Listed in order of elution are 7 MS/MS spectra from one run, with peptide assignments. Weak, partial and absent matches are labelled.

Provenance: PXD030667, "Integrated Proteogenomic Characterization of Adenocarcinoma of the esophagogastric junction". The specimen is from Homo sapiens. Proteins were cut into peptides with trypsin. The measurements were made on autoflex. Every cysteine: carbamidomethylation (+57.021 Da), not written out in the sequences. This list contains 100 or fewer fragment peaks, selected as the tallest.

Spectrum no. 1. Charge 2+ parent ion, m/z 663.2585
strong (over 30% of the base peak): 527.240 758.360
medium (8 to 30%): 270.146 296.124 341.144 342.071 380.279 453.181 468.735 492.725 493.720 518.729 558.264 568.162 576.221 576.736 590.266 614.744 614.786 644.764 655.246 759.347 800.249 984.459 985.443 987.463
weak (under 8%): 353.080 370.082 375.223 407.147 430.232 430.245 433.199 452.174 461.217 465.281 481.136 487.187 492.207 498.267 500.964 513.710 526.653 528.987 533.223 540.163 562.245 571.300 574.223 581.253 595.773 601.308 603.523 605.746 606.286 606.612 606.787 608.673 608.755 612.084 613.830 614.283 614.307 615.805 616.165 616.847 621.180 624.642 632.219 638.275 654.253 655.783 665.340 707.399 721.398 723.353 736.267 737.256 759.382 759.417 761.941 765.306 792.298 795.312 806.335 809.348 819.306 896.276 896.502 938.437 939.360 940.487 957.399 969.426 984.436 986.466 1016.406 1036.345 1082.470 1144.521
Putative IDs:
- SSS[Phospho]PEPACGTPR (0.95)
Modified residues: phosphorylation on S3
Calculated monoisotopic mass: 1324.5119 Da
Mass error: -7.1 ppm
Bonds covered: 5 of 11
Observed mass: 1324.502 Da
Peak identities:
mz,ion
430.245,y4
590.266,y5
758.360,y7
984.459,y9
492.725,y9²⁺
576.221,y10²⁺
342.071,b3
568.162,b5
736.267,b7
896.276,b8
527.240,y10-H3PO4²⁺
341.144,b4-H3PO4
638.275,b7-H3PO4
1036.345,b10-H2O
614.283,prec-H3PO4²⁺
654.253,prec-H2O²⁺

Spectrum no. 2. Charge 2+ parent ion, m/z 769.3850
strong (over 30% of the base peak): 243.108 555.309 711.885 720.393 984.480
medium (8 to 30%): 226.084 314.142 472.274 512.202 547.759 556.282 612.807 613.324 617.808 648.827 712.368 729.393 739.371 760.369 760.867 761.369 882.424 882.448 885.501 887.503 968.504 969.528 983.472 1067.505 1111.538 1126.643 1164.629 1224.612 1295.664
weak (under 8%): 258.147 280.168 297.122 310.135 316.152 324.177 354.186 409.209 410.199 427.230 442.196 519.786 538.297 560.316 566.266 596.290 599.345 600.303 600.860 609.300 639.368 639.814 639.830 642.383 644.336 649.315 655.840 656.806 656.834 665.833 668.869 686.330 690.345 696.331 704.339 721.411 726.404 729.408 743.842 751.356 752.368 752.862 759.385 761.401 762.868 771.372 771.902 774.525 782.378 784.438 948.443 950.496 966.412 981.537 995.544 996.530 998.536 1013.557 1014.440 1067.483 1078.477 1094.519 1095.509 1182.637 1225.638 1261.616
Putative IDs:
- NQALQTTKT[Phospho]PVEK (0.95)
Modified residues: phosphorylation on T9
Calculated monoisotopic mass: 1536.7549 Da
Mass error: +0.4 ppm
Bonds covered: 8 of 12
Observed mass: 1536.755 Da
Peak identities:
mz,ion
472.274,y4
882.424,y7
983.472,y8
1111.538,y9
556.282,y9²⁺
1224.612,y10
612.807,y10²⁺
1295.664,y11
712.368,y12²⁺
243.108,b2
314.142,b3
427.230,b4
696.331,b12²⁺
258.147,y2-H2O
555.309,y5-H3PO4
885.501,y8-H3PO4
1013.557,y9-H3PO4
1094.519,y9-NH3
547.759,y9-NH3²⁺
1126.643,y10-H3PO4
599.345,y11-H3PO4²⁺
639.814,y11-NH3²⁺
226.084,b2-NH3
297.122,b3-NH3
410.199,b4-NH3
739.371,b7-H2O
968.504,b9-H3PO4
1164.629,b11-H3PO4
720.393,prec-H3PO4²⁺
760.369,prec-H2O²⁺
760.867,prec-NH3²⁺
761.369,prec-NH3²⁺ 13C

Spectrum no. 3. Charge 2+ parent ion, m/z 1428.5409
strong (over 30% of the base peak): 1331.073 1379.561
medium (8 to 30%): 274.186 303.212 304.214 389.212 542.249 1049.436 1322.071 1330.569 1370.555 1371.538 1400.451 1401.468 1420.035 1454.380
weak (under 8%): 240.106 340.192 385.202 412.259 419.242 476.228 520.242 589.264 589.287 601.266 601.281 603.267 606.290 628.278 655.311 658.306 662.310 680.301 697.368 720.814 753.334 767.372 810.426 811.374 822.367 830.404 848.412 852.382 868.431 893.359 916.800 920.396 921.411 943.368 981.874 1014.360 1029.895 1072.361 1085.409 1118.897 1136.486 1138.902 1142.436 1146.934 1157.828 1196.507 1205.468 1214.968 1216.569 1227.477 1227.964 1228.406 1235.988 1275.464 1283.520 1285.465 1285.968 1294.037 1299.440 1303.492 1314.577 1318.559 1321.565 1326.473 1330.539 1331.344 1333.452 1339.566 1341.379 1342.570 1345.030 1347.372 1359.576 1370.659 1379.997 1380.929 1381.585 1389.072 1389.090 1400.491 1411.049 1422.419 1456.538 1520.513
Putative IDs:
- S[Phospho]SLPVTEDEKEEES[Phospho]SEEEDEDKR (0.45)
- S[Phospho]SLPVTEDEKEEESS[Phospho]EEEDEDKR (0.15)
- SSLPVTEDEKEEES[Phospho]S[Phospho]EEEDEDKR (0.15)
- SS[Phospho]LPVTEDEKEEES[Phospho]SEEEDEDKR (0.05)
Observed mass: 2855.067 Da
Peak identities for the leading candidate:
mz,ion
303.212,y2
662.310,y5
920.396,y7
1049.436,y8
1136.486,y9
1303.492,y10
1146.934,y18²⁺
1345.030,y22²⁺
1205.468,y10-H3PO4
1285.465,y10-H2O
1235.988,y20-H2O²⁺
811.374,b8-H3PO4
1379.561,prec-H3PO4²⁺
1420.035,prec-NH3²⁺
542.249,PVTED internal

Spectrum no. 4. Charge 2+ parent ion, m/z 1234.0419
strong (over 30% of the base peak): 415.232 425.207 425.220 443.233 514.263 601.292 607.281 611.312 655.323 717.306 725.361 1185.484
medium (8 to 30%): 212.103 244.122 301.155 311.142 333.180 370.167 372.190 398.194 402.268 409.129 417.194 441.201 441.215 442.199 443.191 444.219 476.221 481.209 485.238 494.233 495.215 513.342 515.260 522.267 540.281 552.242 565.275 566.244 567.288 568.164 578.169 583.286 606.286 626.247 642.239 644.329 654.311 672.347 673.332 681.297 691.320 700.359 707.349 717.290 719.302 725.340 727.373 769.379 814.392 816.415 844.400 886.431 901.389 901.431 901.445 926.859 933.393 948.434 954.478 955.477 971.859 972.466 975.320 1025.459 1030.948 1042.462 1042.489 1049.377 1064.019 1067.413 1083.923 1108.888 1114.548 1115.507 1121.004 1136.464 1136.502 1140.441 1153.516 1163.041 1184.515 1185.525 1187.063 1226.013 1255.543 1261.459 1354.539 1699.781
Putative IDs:
- AASAAAASAAAASAASGS[Phospho]PGPGEGSAGGEK (0.65)
- AASAAAASAAAASAAS[Phospho]GSPGPGEGSAGGEK (0.15)
- AASAAAASAAAASAASGSPGPGEGS[Phospho]AGGEK (0.05)
Observed mass: 2466.069 Da
Peak identities for the leading candidate:
mz,ion
333.180,y3
1042.489,y12
301.155,b4
372.190,b5
443.233,b6
514.263,b7
601.292,b8
814.392,b11
972.466,b13
1114.548,b15
717.306,y8-NH3
1025.459,y12-NH3
1255.543,y15-H3PO4
212.103,b3-H2O
425.220,b6-H2O
583.286,b8-H2O
654.311,b9-H2O
725.361,b10-H2O
954.478,b13-H2O
415.232,a6
955.477,b13-H2O 13C

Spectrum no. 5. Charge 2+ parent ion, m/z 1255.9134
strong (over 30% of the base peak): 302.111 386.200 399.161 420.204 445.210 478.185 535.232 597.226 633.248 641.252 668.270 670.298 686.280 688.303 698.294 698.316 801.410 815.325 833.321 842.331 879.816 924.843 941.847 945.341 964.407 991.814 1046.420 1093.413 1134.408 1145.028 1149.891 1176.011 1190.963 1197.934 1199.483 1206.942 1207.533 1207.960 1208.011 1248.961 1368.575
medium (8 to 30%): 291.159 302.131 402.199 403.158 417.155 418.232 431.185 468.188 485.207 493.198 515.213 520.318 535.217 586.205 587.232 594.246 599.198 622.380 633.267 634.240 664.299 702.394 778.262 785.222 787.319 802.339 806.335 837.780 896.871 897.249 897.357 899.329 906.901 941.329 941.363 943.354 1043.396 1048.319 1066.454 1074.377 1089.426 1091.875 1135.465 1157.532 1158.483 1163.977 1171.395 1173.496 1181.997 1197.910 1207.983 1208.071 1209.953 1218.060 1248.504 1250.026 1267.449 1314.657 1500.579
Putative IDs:
- ETWDTAEEDS[Phospho]GTDS[Phospho]EYDESGK (0.45)
- ETWDTAEEDSGT[Phospho]DS[Phospho]EYDESGK (0.25)
- ETWDTAEEDS[Phospho]GT[Phospho]DSEYDESGK (0.15)
Observed mass: 2509.812 Da
Peak identities for the leading candidate:
mz,ion
291.159,y3
420.204,y4
535.232,y5
698.294,y6
1267.449,y11
633.248,b5
833.321,b7
402.199,y4-H2O
941.329,y17-H3PO4²⁺
1091.875,y19-H3PO4²⁺
399.161,b3-H2O
686.280,b6-H2O
815.325,b7-H2O
1206.942,prec-H3PO4²⁺

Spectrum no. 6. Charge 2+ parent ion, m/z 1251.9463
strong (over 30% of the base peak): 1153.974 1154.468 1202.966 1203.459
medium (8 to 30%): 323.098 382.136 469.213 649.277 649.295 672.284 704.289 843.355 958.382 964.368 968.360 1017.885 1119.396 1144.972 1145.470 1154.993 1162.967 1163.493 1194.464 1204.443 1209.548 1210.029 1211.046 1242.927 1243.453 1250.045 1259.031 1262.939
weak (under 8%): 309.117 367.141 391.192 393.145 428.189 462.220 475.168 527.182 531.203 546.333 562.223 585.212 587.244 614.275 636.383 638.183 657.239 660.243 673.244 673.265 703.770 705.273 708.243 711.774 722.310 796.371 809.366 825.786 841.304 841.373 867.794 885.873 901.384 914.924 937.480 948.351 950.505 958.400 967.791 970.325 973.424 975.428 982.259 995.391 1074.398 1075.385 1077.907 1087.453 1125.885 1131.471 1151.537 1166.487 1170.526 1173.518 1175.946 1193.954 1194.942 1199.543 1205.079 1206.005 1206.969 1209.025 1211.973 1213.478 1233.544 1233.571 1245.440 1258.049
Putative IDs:
- HEDFSGGIDFKGS[Phospho]S[Phospho]DDEEESR (0.90)
Modified residues: phosphorylation on S13 and phosphorylation on S14
Calculated monoisotopic mass: 2501.8898 Da
Mass error: -4.7 ppm
Bonds covered: 7 of 20
Observed mass: 2501.878 Da
Peak identities:
mz,ion
391.192,y3
649.277,y5
382.136,b3
673.265,b6
843.355,b8
958.382,b9
1233.544,b11
948.351,y8-H3PO4
1087.453,b10-H2O
1202.966,prec-H3PO4²⁺
1242.927,prec-H2O²⁺
1243.453,prec-NH3²⁺
1203.459,prec-H3PO4²⁺ 13C

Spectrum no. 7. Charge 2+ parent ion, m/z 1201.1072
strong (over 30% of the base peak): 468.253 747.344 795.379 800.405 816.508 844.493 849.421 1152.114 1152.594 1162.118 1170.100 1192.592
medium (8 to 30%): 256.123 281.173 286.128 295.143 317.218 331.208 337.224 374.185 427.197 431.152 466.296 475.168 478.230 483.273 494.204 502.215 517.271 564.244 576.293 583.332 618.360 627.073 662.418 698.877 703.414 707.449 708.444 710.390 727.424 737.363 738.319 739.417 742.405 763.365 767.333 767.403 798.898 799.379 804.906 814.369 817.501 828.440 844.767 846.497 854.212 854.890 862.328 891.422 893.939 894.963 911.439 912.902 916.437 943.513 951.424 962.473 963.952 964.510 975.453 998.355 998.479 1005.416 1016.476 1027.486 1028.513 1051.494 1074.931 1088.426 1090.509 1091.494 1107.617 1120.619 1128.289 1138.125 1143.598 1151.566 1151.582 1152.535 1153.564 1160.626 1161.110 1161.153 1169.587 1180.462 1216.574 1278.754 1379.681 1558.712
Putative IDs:
- IINLGPVHPGPLS[Phospho]PEPQPM[Oxidation]GVR (0.60)
Observed mass: 2400.200 Da
Peak identities:
mz,ion
331.208,y3
800.405,y7
707.449,b7
844.493,b8
962.473,b18²⁺
911.439,y8-H2O
798.898,y15-H3PO4²⁺
1027.486,b19-NH3²⁺
816.508,a8
1152.114,prec-H3PO4²⁺
1192.592,prec-NH3²⁺